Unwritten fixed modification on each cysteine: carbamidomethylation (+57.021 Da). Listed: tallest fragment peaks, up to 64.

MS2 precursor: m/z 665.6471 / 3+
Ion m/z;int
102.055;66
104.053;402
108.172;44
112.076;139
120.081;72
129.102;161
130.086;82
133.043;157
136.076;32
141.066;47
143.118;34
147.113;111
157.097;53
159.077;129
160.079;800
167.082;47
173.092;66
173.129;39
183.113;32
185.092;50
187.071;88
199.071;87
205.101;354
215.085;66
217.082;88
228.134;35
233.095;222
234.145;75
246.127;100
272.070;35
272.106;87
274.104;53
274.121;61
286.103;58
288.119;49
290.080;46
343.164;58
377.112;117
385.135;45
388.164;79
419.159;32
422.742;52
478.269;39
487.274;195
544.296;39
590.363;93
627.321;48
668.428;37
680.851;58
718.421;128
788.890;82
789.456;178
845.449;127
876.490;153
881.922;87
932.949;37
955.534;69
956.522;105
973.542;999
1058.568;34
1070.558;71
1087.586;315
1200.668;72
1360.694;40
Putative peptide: MTGESECLNPSAQSRISK
Estimated probability: 99%
Not ruled out: none
Modified residues: only the fixed ones; Elemental formula: C79H135N25O31S2; Theoretical neutral mass: 1993.9197 Da; Intensity explained: 77%; Bonds covered: 12 of 17; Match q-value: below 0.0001; Species: Mus musculus
Marked peaks: 102.055 imm E, 104.053 imm M, 129.102 y1-H2O+, 130.086 y1-NH3+, 133.043 imm C(cam), 141.066 int(TG-H2O), 147.113 y1+, 157.097 int(PS-CO), 159.077 int(TG), 167.082 int(PS-H2O), 185.092 int(PS), 187.071 int(GE), 199.071 int(ES-H2O), 205.101 a2+, 215.085 b2-H2O+, 217.082 int(ES), 228.134 int(LN), 233.095 b2+, 234.145 y2+, 246.127 int(CL-CO), 272.070 int(EC-H2O), 272.106 b3-H2O+, 274.104 int(GES), 274.121 int(CL), 288.119 int(TGE), 290.080 int(EC), 377.112 int(SEC), 388.164 int(CLN), 419.159 b4+, 478.269 y9-H2O++, 487.274 y9++, 544.296 y10++, 590.363 y5+, 627.321 int(PSAQSR), 680.851 y12++, 718.421 y6+, 788.890 y14++, 789.456 y7+, 876.490 y8+, 881.922 y16++, 955.534 y9-H2O+, 956.522 y9-NH3+, 973.542 y9+, 1070.558 y10-NH3+, 1087.586 y10+, 1200.668 y11+, 1360.694 y12+

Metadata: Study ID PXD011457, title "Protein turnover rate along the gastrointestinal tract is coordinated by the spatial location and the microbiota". The sample material stems from Mus musculus. Experimental condition: fraction: SAX fraction pH 11. Proteolysis was carried out with trypsin. Fragmentation: HCD.